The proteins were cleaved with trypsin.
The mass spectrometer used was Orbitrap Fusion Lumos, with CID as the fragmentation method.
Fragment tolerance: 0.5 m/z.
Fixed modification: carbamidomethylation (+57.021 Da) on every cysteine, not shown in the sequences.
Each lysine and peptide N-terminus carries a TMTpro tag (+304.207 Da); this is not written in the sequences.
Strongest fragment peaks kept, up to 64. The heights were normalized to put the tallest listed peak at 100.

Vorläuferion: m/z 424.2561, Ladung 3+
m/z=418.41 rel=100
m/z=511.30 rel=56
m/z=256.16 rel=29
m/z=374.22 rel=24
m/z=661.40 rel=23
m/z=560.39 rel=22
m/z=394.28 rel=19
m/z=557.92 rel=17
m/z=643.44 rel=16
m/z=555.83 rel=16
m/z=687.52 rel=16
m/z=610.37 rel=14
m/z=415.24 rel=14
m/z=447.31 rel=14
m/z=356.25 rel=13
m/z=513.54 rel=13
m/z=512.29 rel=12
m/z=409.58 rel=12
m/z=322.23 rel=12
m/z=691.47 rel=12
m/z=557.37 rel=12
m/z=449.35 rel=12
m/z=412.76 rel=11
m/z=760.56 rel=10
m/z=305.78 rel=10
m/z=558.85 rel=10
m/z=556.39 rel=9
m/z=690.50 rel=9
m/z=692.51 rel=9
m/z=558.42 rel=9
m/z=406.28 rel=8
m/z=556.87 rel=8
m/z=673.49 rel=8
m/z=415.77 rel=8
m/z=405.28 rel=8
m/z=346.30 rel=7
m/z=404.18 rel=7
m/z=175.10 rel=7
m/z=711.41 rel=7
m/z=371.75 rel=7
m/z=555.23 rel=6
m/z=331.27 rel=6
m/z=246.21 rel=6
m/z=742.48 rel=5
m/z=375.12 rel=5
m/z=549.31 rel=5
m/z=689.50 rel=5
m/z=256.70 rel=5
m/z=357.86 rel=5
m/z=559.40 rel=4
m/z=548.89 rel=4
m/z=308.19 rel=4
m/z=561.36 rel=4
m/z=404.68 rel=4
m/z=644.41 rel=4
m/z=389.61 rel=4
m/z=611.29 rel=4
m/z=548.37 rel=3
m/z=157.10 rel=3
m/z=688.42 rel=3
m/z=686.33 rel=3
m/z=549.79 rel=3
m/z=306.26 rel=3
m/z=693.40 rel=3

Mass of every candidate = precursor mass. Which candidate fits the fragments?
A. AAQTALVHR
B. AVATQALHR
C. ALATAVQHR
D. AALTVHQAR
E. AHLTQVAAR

Choice D (AALTVHQAR).

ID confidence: firm
Peak labels: y1-18 at 157.10, y1 at 175.10, y2 at 246.21, y4^2 at 256.16, y5^2 at 305.78, b4-18^2 at 322.23, b4^2 at 331.27, y6^2 or y3-18 at 356.25, y3 at 374.22, y3 M+1 at 375.12, y7^2 at 412.76, p-18^3 at 418.41, b2 at 447.31, b6^2 at 449.35, y4 at 511.30, y4 M+1 at 512.29, b7^2 at 513.54, b8^2 at 548.89, b3 at 560.39, b3 M+1 at 561.36, y5 at 610.37, y5 M+1 at 611.29, b4-18 at 643.44, b4-18 M+1 at 644.41, b4 at 661.40, y6 at 711.41, b5-18 at 742.48, b5 at 760.56